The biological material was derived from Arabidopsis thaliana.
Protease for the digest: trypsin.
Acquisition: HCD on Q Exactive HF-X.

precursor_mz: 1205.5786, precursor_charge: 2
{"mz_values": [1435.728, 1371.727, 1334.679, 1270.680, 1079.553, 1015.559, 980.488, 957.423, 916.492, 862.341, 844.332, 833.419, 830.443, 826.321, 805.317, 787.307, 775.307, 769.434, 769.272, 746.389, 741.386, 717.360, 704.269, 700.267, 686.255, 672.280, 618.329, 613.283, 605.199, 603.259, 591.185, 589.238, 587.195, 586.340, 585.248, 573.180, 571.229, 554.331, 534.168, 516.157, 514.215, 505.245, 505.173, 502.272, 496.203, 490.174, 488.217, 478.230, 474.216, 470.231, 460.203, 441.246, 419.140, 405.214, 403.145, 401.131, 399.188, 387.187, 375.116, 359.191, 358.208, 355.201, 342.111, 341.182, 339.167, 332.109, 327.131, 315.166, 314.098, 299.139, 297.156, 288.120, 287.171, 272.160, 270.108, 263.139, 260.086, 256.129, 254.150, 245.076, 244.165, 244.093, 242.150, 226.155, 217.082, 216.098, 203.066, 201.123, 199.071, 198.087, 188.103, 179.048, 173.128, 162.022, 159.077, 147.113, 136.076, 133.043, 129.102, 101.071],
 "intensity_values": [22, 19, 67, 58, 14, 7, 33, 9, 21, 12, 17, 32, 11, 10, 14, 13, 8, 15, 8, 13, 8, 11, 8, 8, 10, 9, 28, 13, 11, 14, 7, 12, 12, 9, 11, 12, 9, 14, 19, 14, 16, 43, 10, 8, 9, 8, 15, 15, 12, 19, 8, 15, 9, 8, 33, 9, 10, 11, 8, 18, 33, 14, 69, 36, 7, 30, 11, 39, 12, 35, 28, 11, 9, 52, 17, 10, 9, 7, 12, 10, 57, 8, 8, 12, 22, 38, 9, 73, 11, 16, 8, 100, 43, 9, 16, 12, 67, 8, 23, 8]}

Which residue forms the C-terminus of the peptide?
Lysine (K).

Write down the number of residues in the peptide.
23 residues.

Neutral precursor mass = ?
M = (m/z − 1.00728) × 2 = 2409.143 Da.

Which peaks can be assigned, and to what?
147.113: y1 +K
244.165: y2 +P
358.208: y3 +N
505.245: y4 +M[+15.9949]
618.329: y5 +I
746.389: y6 +Q
833.419: y7 +S
980.488: y8 +F
1079.553: y9 +V
1334.679: y12 +PSA
1435.728: y13 +T
201.123: b2 +SL
272.160: b3 +A
359.191: b4 +S
603.259: b6 +ED
805.317: b8 +SD
862.341: b9 +G
129.102: y1-H2O
226.155: y2-H2O
441.246: y4-CH4SO
488.217: y4-NH3
554.331: y5-CH4SO
916.492: y8-CH4SO
1015.559: y9-CH4SO
1270.680: y12-CH4SO
1371.727: y13-CH4SO
254.150: b3-H2O
341.182: b4-H2O
470.231: b5-H2O
585.248: b6-H2O
672.280: b7-H2O
787.307: b8-H2O
844.332: b9-H2O
957.423: b10-H2O
173.128: a2
256.129: int. PSA
260.086: int. SDG
270.108: int. ASE-H2O
288.120: int. ASE
314.098: int. SED-H2O
332.109: int. SED
355.201: int. PSAV
375.116: int. DSDG
387.187: int. DGLT
403.145: int. ASED
405.214: int. SAVF
419.140: int. SEDS
101.071: Imm-Q

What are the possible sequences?
SLASEDSDGLTPSAVFSQIM[+15.9949]NPK
Probability correct: 99%

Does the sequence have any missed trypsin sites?
Zero.

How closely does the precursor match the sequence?
The error is +2.4 ppm, given a calculated m/z of 1205.5758.

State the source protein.
Receptor-like protein kinase FERONIA (FER, Q9SCZ4), residues 871 to 893 (shared; other genes: 4).

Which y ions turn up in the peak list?
y1, y2, y3, y4, y5, y6, y7, y8, y9, y12 and y13.